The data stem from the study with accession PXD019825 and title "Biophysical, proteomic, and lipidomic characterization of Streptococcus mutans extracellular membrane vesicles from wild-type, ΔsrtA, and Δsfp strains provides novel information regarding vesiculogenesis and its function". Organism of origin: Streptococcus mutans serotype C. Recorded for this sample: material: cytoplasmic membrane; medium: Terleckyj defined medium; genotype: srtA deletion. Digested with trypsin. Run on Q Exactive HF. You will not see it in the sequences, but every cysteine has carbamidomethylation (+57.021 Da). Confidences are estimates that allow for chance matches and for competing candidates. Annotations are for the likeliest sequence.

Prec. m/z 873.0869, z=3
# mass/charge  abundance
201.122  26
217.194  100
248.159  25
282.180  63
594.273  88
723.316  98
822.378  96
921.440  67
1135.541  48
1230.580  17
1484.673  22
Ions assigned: 248.159 y2; 594.273 y6; 723.316 y7; 822.378 y8; 921.440 y9; 1135.541 y11; 201.122 b2; 282.180 b3-H2O
Peptide call: ISVANYDQNKTTFDVVVEGSSDTK (confidence 0.90)
Elemental formula: C112H177N29O43 | Mass error: -6.4 ppm | Explained intensity: 79% | Bond coverage: 7 of 23 | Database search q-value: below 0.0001 | Observed mass: 2616.239 Da | Order not shown by the fragments: I1-S2, V3-F13, D14-V15, G19-D22, T23-K24